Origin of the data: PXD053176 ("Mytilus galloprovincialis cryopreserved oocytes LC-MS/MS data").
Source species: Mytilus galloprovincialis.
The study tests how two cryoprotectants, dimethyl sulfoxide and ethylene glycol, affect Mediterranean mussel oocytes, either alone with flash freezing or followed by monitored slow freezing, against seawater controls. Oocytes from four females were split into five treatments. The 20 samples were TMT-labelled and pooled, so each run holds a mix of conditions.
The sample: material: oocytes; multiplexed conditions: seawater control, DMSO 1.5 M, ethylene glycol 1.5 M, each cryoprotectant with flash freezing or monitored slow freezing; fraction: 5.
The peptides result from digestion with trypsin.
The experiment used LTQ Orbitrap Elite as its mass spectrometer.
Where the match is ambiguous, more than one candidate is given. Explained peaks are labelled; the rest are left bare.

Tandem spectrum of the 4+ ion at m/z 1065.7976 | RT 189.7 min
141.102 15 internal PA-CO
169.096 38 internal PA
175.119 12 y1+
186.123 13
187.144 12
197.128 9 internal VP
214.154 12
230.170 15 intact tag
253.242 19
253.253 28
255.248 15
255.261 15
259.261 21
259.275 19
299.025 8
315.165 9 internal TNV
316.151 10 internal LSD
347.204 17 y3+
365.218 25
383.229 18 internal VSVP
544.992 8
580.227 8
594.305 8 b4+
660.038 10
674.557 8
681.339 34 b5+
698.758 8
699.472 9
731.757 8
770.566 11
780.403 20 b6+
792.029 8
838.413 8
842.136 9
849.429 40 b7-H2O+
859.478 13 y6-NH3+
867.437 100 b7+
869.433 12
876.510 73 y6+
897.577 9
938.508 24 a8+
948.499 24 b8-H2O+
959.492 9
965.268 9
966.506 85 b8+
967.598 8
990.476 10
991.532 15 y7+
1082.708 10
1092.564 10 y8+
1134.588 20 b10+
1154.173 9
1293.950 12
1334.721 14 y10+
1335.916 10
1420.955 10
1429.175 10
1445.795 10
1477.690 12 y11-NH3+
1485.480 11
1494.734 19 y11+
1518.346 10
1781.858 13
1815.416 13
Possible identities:
1) [TMT6plex]-YSGGSVSVPALTITNVQLSDVGEYVC[Carbamidomethyl]EITN[Deamidated]GK[TMT6plex]DTAR, probability 90%
PTMs: a TMT 6/10/11-plex tag on the N-terminus, carbamidomethylation on C26, deamidation on N30 and a TMT 6/10/11-plex tag on K32
Precursor error: -1.4 ppm
Intensity explained: 59%
Stretches of unproven order: Y1-G4, P9-A10, L11-V25, E27-I28, G31-D33, T34-A35